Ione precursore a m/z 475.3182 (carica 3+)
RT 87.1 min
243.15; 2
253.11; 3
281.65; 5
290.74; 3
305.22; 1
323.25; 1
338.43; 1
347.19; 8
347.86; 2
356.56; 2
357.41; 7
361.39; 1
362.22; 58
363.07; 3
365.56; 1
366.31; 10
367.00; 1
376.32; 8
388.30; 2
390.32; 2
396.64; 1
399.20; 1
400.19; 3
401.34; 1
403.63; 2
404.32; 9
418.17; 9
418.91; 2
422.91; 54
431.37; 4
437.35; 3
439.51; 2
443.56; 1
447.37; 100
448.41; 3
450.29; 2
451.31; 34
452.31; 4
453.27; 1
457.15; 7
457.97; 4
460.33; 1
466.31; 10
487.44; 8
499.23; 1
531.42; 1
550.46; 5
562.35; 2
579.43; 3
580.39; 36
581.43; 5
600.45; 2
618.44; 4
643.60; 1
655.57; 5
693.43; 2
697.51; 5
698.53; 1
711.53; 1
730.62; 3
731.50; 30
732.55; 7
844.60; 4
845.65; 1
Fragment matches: 451.31 y1, 580.39 y2, 290.74 y2++, 347.19 y3++, 447.37 y5++, 418.17 b1, 618.44 b3, 731.50 b4, 366.31 b4++, 844.60 b5, 422.91 b5++, 487.44 b6++, 452.31 y1 13C, 581.43 y2 13C, 732.55 b4 13C, 845.65 b5 13C
Putative peptide: (tmtpro)-LLSLLEK(tmtpro)
How sure: fair, 65%
Alternatives: (tmtpro)-LISLIEK(tmtpro) (speculative, 35%)
Leucine and isoleucine cannot be told apart here.

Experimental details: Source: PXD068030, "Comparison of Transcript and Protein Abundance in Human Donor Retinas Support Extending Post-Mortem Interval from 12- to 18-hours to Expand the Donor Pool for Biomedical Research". The sample was prepared from Homo sapiens. The sample: material: retina (macular punch inferior to fovea); mixed in multiplex: post-mortem interval 12 h and 18 h, 7 donors; fraction: high pH fraction 40% acetonitrile. Enzyme: trypsin. The spectra come from Orbitrap Eclipse, and fragmentation was by CID. Fragment tolerance: 0.5 m/z.